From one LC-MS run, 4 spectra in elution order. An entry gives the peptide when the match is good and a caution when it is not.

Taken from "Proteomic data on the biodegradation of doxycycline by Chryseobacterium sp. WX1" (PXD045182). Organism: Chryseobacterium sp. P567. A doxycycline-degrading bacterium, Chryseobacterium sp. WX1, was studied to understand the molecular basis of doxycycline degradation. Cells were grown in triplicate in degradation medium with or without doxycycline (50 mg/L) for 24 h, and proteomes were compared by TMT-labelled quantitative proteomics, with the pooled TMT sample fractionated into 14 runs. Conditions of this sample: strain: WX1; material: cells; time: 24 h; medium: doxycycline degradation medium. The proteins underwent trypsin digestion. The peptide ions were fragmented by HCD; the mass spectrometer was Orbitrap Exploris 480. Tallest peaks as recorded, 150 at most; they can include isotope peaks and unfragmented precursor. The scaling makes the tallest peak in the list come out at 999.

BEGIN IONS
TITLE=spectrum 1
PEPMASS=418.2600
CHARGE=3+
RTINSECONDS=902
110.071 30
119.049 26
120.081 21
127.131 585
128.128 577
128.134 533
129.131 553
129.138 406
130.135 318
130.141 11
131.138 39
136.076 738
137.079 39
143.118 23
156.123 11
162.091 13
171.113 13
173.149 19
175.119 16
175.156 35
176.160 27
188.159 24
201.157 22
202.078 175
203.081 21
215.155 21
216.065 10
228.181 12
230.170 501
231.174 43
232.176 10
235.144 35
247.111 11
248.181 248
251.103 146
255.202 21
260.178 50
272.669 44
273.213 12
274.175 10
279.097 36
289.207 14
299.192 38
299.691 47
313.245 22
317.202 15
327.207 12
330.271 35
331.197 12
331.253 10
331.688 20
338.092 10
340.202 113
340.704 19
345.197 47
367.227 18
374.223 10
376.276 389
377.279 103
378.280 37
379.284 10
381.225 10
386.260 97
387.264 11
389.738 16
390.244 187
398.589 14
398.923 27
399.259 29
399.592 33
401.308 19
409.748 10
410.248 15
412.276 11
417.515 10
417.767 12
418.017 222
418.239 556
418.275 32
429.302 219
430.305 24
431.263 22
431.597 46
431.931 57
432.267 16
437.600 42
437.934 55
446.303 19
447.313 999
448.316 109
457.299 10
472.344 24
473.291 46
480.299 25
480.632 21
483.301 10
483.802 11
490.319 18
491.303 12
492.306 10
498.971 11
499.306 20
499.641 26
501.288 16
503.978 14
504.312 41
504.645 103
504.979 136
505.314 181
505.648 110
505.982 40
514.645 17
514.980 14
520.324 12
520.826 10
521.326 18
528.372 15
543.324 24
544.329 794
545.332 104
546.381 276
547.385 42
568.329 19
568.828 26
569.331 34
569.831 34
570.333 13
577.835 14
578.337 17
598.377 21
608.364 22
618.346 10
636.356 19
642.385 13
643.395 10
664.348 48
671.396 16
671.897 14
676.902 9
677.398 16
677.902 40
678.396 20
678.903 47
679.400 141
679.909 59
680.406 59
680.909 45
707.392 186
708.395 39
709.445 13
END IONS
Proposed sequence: AK[+229.1629]DYVAK[+229.1629] (confidence 0.90)
Precursor error: -0.9 ppm
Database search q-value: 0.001
Neutral mass: 1251.758 Da
Peak assignments: tag reporter at 127.131, tag reporter at 128.128, tag reporter at 128.134, tag reporter at 129.131, tag reporter at 129.138, tag reporter at 130.135, tag reporter at 130.141, tag reporter at 131.138, imm(Y) at 136.076, imm(Y) iso1 at 137.079, int. VA-28 at 143.118, int. VA at 171.113, b2^2 at 215.155, tag ion at 230.170, tag ion iso1 at 231.174, tag ion iso2 at 232.176, int. DY-28 at 251.103, b3^2 at 272.669, int. DY at 279.097, b4-18^2 at 345.197, y1 at 376.276, y1 iso1 at 377.279, y1 iso2 at 378.280, y1 iso3 at 379.284, a2 at 401.308, b2-17 at 412.276, b2 at 429.302, b2 iso1 at 430.305, y2 at 447.313, y2 iso1 at 448.316, int. K[+229.1629]D at 473.291, y3-18 at 528.372, b3 at 544.329, b3 iso1 at 545.332, y3 at 546.381, y3 iso1 at 547.385, int. K[+229.1629]DY at 636.356, a4 at 679.400, a4 iso1 at 680.406, b4 at 707.392, b4 iso1 at 708.395, y4 at 709.445

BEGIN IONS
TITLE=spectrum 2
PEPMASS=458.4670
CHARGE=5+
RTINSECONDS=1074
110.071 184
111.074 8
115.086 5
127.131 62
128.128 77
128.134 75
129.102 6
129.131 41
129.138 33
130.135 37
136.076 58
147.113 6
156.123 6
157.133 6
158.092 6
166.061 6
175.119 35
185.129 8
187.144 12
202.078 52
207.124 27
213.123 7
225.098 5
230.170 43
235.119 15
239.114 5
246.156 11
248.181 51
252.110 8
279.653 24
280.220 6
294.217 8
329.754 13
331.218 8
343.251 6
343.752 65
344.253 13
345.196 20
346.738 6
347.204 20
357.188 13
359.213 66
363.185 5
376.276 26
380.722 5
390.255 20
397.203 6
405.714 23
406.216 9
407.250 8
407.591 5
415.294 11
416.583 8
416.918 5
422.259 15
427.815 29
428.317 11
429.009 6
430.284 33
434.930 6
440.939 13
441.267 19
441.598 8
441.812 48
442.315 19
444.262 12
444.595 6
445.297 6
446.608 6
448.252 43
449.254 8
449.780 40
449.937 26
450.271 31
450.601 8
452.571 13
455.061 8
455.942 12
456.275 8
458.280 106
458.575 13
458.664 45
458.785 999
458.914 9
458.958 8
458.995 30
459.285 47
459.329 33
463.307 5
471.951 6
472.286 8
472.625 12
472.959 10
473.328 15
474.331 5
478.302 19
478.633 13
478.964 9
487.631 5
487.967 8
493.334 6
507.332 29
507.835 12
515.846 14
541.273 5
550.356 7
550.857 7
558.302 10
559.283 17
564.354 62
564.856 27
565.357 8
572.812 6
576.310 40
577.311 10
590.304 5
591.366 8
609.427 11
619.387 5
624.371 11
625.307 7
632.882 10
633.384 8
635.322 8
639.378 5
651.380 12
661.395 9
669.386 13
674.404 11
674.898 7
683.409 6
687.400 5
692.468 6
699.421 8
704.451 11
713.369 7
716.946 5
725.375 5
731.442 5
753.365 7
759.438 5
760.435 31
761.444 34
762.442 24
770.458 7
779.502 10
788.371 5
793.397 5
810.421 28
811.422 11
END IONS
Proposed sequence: [+229.1629]-K[+229.1629]VPVMNHTIPHQTTAR (confidence 0.99)
Precursor error: -0.1 ppm
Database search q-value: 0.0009
Neutral mass: 2287.299 Da
Peptide ends: one end was not made by the enzyme
Peak assignments: imm(H) at 110.071, imm(H) iso1 at 111.074, tag reporter at 127.131, tag reporter at 128.128, tag reporter at 128.134, tag reporter at 129.131, tag reporter at 129.138, tag reporter at 130.135, y1-17 at 158.092, y1 at 175.119, int. PH-28 at 207.124, tag ion at 230.170, int. PH at 235.119, int. HT at 239.114, y2 at 246.156, int. NH at 252.110, y5-18^2 at 279.653, b1^2 at 294.217, b2^2 at 343.752, b2^2 iso1 at 344.253, y3 at 347.204, y6^2 at 357.188, y7-17^2 at 397.203, y7^2 at 405.714, y7^2 iso1 at 406.216, b7^3 at 422.259, b4^2 at 441.812, b4^2 iso1 at 442.315, y4 at 448.252, y4 iso1 at 449.254, parent-17^5 at 455.061, b8^3 at 455.942, b8^3 iso1 at 456.275, b5^2 at 507.332, b5^2 iso1 at 507.835, y5-18 at 558.302, y5-17 at 559.283, b6^2 at 564.354, b6^2 iso1 at 564.856, b6^2 iso2 at 565.357, y5 at 576.310, y5 iso1 at 577.311, b7-17^2 at 624.371, b7^2 at 632.882, b7^2 iso1 at 633.384, b8-18^2 at 674.404, b8^2 at 683.409, y6 at 713.369, b9-17^2 at 731.442, y7-17 at 793.397, y7 at 810.421, y7 iso1 at 811.422

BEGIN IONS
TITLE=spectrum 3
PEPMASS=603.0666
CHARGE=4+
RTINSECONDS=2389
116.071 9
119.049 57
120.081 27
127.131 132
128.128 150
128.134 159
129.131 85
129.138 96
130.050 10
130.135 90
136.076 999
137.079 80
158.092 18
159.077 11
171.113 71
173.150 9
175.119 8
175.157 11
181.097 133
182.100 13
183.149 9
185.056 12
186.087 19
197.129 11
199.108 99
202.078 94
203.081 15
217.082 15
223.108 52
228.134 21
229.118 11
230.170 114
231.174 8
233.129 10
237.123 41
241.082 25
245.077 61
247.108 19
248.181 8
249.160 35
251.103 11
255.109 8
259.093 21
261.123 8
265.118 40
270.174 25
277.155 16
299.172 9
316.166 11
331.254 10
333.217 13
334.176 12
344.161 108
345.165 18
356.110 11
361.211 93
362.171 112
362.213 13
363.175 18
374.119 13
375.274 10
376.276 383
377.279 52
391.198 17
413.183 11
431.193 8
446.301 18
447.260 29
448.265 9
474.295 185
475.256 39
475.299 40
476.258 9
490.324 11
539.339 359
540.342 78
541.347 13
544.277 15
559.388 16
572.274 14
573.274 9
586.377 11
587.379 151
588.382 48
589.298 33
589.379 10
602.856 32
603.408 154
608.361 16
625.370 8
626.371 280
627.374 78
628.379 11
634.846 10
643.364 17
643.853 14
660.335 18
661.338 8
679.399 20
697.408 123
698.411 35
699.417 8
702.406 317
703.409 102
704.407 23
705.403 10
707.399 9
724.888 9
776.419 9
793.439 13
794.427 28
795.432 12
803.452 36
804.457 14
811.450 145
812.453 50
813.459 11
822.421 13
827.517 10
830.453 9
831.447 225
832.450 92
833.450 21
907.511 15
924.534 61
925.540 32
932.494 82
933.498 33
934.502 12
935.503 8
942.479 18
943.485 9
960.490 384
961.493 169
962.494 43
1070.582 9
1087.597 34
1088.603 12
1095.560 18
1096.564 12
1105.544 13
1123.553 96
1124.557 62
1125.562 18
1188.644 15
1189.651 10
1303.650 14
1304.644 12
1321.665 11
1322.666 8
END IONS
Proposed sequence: [+229.1629]-MLLDEEYPTYLNASYK[+229.1629] isolated at M+1 (confidence 0.99)
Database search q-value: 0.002
Neutral mass: 2408.237 Da (M+1 peak)
Peak assignments: tag reporter at 127.131, tag reporter at 128.128, tag reporter at 128.134, tag reporter at 129.131, tag reporter at 129.138, tag reporter at 130.135, imm(Y) at 136.076, imm(Y) iso1 at 137.079, int. NA-28 at 158.092, int. AS at 159.077, int. PT-28 at 171.113, int. PT-18 at 181.097, int. PT-18 iso1 at 182.100, int. NA at 186.087, int. PT at 199.108, int. DE-28 at 217.082, int. SY-28 at 223.108, int. LN at 228.134, int. LD at 229.118, tag ion at 230.170, tag ion iso1 at 231.174, int. YP-28 at 233.129, int. TY-28 at 237.123, int. EE-18 at 241.082, int. DE at 245.077, int. TY-18 at 247.108, int. YL-28 at 249.160, int. SY at 251.103, int. EE at 259.093, int. YP at 261.123, int. TY at 265.118, y2^2 at 270.174, int. YL at 277.155, int. LNA at 299.172, a1 at 333.217, int. YPT-18 at 344.161, int. YPT-18 iso1 at 345.165, int. DEE-18 at 356.110, b1 at 361.211, int. YPT at 362.171, b1 iso1 at 362.213, int. YPT iso1 at 363.175, int. DEE at 374.119, y1 at 376.276, y1 iso1 at 377.279, int. YLN at 391.198, a2 at 446.301, b2 at 474.295, int. PTYL at 475.256, b2 iso1 at 475.299, int. PTYL iso1 at 476.258, y2 at 539.339, y2 iso1 at 540.342, y2 iso2 at 541.347, a3 at 559.388, b3 at 587.379, b3 iso1 at 588.382, int. PTYLN at 589.298, y3-18 at 608.361, y3 at 626.371, y3 iso1 at 627.374, y3 iso2 at 628.379, y9-17^2 at 634.846, int. PTYLNA at 660.335, int. PTYLNA iso1 at 661.338, y4-18 at 679.399, y4 at 697.408, y4 iso1 at 698.411, y4 iso2 at 699.417, b4 at 702.406, b4 iso1 at 703.409, b4 iso2 at 704.407, y10^2 at 724.888, y5-18 at 793.439, y5-17 at 794.427, y5-17 iso1 at 795.432, a5 at 803.452, a5 iso1 at 804.457, y5 at 811.450, y5 iso1 at 812.453, y5 iso2 at 813.459, b5 at 831.447, b5 iso1 at 832.450, b5 iso2 at 833.450, y6-17 at 907.511, y6 at 924.534, y6 iso1 at 925.540, a6 at 932.494, a6 iso1 at 933.498, a6 iso2 at 934.502, a6 iso3 at 935.503, b6-18 at 942.479, b6-18 iso1 at 943.485, b6 at 960.490, b6 iso1 at 961.493, b6 iso2 at 962.494, y7-17 at 1070.582, y7 at 1087.597, y7 iso1 at 1088.603, a7 at 1095.560, a7 iso1 at 1096.564, b7-18 at 1105.544, b7 at 1123.553, b7 iso1 at 1124.557, b7 iso2 at 1125.562, y8 at 1188.644, y8 iso1 at 1189.651, b9-18 at 1303.650, b9-18 iso1 at 1304.644, b9 at 1321.665, b9 iso1 at 1322.666

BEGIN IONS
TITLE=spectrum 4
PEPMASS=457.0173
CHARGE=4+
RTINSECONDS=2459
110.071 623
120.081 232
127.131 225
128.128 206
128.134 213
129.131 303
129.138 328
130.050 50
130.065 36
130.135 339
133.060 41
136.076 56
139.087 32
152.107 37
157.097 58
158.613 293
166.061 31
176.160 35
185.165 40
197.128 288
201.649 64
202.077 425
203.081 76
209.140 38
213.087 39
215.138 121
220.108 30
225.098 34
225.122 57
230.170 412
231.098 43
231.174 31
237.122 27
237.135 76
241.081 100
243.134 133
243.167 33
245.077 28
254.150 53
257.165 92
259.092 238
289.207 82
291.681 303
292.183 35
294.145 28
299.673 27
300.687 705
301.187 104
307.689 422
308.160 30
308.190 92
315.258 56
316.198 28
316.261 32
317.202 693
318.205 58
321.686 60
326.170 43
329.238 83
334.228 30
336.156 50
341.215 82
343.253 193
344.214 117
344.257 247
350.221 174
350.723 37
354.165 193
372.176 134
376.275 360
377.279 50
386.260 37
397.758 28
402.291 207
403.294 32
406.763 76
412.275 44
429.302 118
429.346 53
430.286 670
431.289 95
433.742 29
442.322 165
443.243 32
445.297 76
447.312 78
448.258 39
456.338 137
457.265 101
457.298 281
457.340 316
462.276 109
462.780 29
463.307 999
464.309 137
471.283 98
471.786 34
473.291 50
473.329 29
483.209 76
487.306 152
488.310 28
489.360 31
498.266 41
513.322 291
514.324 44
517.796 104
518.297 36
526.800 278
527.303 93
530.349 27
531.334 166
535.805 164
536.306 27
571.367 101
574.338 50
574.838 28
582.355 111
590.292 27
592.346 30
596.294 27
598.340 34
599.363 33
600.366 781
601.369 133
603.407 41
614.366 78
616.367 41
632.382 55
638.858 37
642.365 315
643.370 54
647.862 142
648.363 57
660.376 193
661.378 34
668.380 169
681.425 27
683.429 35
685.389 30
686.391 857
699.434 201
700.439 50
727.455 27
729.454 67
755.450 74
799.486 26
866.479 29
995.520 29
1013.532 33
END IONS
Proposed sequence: [+229.1629]-SLTE[-18.0106]LEELVHSK[+229.1629] (confidence 0.50); or [+229.1629]-SLT[-18.0106]ELEELVHSK[+229.1629] (confidence 0.30)
Neutral mass: 1824.040 Da
Peak assignments (best match): imm(H) at 110.071, tag reporter at 127.131, tag reporter at 128.128, tag reporter at 128.134, tag reporter at 129.131, tag reporter at 129.138, tag reporter at 130.135, int. E[-18.0106]L-28 at 197.128, int. VH-28 at 209.140, int. TE[-18.0106] at 213.087, int. LT at 215.138, int. HS at 225.098, int. E[-18.0106]L at 225.122, tag ion at 230.170, int. EE-28 at 231.098, tag ion iso1 at 231.174, int. VH at 237.135, int. EE-18 at 241.081, int. LE at 243.134, int. EE at 259.092, a1 at 289.207, y3-18^2 at 291.681, y3-18^2 iso1 at 292.183, y3^2 at 300.687, y3^2 iso1 at 301.187, int. LTE[-18.0106]-18 at 308.160, b1 at 317.202, b1 iso1 at 318.205, int. LTE[-18.0106] at 326.170, int. E[-18.0106]LE-18 at 336.156, y4-18^2 at 341.215, y4^2 at 350.221, y4^2 iso1 at 350.723, int. E[-18.0106]LE at 354.165, int. LEE at 372.176, y1 at 376.275, y1 iso1 at 377.279, y5-18^2 at 397.758, a2 at 402.291, a2 iso1 at 403.294, y5^2 at 406.763, b2-18 at 412.275, b2 at 430.286, b2 iso1 at 431.289, y2-18 at 445.297, y6-18^2 at 462.276, y6-18^2 iso1 at 462.780, y2 at 463.307, y2 iso1 at 464.309, y6^2 at 471.283, y6^2 iso1 at 471.786, int. E[-18.0106]LEE at 483.209, b3-18 at 513.322, b3-18 iso1 at 514.324, y7-18^2 at 526.800, y7-18^2 iso1 at 527.303, b3 at 531.334, y7^2 at 535.805, y7^2 iso1 at 536.306, y3-18 at 582.355, y8^2 at 592.346, y3 at 600.366, y3 iso1 at 601.369, a4 at 614.366, y9-18^2 at 638.858, b4 at 642.365, b4 iso1 at 643.370, y9^2 at 647.862, y9^2 iso1 at 648.363, y4-18 at 681.425, y4 at 699.434, y4 iso1 at 700.439, a5 at 727.455, b5 at 755.450, b6-18 at 866.479, b7-18 at 995.520, b7 at 1013.532